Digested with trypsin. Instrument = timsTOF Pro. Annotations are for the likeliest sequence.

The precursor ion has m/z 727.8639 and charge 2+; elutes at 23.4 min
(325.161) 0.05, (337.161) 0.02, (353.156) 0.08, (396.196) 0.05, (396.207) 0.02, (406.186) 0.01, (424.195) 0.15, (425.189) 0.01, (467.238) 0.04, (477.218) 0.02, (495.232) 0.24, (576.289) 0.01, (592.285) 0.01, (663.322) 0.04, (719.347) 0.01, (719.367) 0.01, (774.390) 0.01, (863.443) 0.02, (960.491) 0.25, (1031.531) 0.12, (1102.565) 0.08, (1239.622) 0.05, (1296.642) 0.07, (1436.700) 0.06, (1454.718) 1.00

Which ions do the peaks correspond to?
[(576.29, "y5"), (663.32, "y6"), (863.44, "y8"), (960.49, "y9"), (1031.53, "y10"), (1102.57, "y11"), (1239.62, "y12"), (1296.64, "y13"), (353.16, "b4"), (424.20, "b5"), (495.23, "b6"), (592.29, "b7"), (406.19, "b5-H2O"), (477.22, "b6-H2O"), (774.39, "b9-H2O"), (325.16, "a4"), (396.20, "a5"), (467.24, "a6"), (719.35, "precursor-NH3 2+"), (1454.72, "precursor"), (337.16, "int AGHA")]

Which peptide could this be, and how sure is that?
1. SAGHAAPSLSC(+57.02)GALR (99%)